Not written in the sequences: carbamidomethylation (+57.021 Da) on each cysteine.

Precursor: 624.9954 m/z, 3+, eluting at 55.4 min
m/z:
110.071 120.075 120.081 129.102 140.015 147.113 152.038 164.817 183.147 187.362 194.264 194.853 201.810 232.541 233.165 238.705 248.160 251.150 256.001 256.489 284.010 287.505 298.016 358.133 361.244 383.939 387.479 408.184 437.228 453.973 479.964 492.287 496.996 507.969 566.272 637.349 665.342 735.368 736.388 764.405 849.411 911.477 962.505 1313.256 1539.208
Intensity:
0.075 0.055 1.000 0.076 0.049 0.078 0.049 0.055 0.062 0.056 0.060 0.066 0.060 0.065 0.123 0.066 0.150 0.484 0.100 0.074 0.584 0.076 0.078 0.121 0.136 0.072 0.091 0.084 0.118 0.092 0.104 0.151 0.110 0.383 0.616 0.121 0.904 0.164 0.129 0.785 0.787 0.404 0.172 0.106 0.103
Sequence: HLWEVVFINNEMLTK
Confidence in the match: 0.99
Other possibilities: -
Mods: none; Molecular formula: C87H133N21O23S; Cleavages seen: 12 of 14; Order not fixed by the main ion series: H1-L2, N10-E11
Annotation: 110.071 -> imm(H), 120.081 -> imm(F), 129.102 -> y1-18, 147.113 -> y1, 248.160 -> y2, 251.150 -> b2, 358.133 -> internal NNE, 361.244 -> y3, 437.228 -> b3, 492.287 -> y4, 566.272 -> b4, 637.349 -> a5, 665.342 -> b5, 735.368 -> y6, 764.405 -> b6, 849.411 -> y7, 911.477 -> b7, 962.505 -> y8

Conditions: Sample species: Homo sapiens. Digestion was done with trypsin. Precursor fragmentation: HCD.